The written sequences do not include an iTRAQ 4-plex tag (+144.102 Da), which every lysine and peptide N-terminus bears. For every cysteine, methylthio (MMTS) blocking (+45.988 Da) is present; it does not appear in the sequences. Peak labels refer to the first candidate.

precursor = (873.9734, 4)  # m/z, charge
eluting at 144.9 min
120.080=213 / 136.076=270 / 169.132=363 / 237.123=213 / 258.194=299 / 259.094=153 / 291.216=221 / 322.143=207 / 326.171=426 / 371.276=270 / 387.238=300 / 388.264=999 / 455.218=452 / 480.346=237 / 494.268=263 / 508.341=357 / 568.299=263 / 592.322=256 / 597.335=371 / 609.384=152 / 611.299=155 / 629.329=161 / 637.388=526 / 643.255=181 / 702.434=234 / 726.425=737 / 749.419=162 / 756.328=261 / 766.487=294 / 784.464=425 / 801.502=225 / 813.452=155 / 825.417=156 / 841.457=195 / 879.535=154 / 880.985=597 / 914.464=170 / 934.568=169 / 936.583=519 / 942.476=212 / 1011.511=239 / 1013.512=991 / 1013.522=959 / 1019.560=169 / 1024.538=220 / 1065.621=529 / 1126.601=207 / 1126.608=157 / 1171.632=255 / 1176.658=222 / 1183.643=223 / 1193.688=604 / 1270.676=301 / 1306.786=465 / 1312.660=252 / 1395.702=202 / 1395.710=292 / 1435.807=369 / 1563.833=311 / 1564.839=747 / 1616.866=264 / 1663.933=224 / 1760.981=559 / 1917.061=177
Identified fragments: y4 (494.268), y7 +GIK (936.583), y8 +E (1065.621), y9 +Q (1193.688), y9^2+ (597.335), y10 +I (1306.786), y11 +E (1435.807), y12 +E (1564.839), y13 +V (1663.933), y14 +P (1760.981), y14^2+ (880.985), y16 +GV (1917.061), b1 +I (258.194), b2 +I (371.276), b3 +H (508.341), b4 +E (637.388), b6 +FG (841.457), b8 +GD (1013.512), b9 +I (1126.601), b10 +G (1183.643), b10^2+ (592.322), b11 +E (1312.660), y9-NH3 (1176.658), b12-H2O (1395.702), a3 (480.346), a4 (609.384), internal-EE (259.094), internal-TYG (322.143), internal-PVE (326.171), internal-PVEE (455.218), internal-PVEEI (568.299), imm F (120.080), imm Y (136.076)
Call: IIHEFGGDIGETYGVPVEEIQEGIKYGVR
Reliability: confident, 99%
Mods: only the fixed ones
Elemental formula: C153[13C]6H246N38[15N]2O48
Theoretical neutral mass: 3491.8180 Da
Error: +13.3 ppm
Bond coverage: 19 of 28
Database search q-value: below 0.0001
Precursor neutral mass: 3491.864 Da
Order not shown by the fragments: F5-G6, G7-D8, T12-Y13, G14-V15, G23-K25, Y26-R29

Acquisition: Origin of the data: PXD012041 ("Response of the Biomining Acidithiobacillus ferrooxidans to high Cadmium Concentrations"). Sample source (organism): Acidithiobacillus ferrooxidans ATCC 53993. The sample: strain: ATCC 53993; material: cells; itraq mix: control (114), adapted to 100 mM CdSO4 (115), 60 min shock in 75 mM CdSO4 (116). Cleaved with trypsin. Instrument for these spectra: TripleTOF 5600.